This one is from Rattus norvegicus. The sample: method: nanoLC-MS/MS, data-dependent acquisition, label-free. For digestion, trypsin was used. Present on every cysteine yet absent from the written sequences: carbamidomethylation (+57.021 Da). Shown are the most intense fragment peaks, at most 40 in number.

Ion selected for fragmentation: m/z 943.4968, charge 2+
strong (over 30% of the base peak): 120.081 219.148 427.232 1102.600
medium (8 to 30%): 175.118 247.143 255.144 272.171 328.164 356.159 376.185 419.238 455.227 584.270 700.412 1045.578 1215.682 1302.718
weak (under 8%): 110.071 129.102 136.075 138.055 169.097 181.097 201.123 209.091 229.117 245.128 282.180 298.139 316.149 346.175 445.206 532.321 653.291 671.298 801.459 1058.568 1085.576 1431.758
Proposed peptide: [-17.0265]-QPFVESLGPFTPAIFPR
Est. probability: 0.99
Modified residues: cyclisation to pyroglutamate on the N-terminus; Chemical formula: C92H132N20O23; Precursor mass error: +0.9 ppm; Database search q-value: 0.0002; Species: Rattus norvegicus; Order not fixed by the main ion series: Q1-P2, P9-F10, P12-A13
Matched peaks: 120.081: immonium F, 169.097: int PA, 175.118: y1, 181.097: a2, 201.123: int SL, 209.091: b2, 219.148: int FV-CO, 229.117: int VE, 245.128: int PF, 247.143: int FV, 255.144: y2-NH3, 272.171: y2, 282.180: int PAI, 298.139: int VES-H2O, 316.149: int VES, 328.164: a3, 346.175: int PFT, 356.159: b3, 376.185: int FVE, 419.238: y3, 427.232: a4, 455.227: b4, 532.321: y4, 584.270: b5, 653.291: b6-H2O, 671.298: b6, 700.412: y6, 801.459: y7, 1045.578: y9, 1085.576: y10-NH3, 1102.600: y10, 1215.682: y11, 1302.718: y12, 1431.758: y13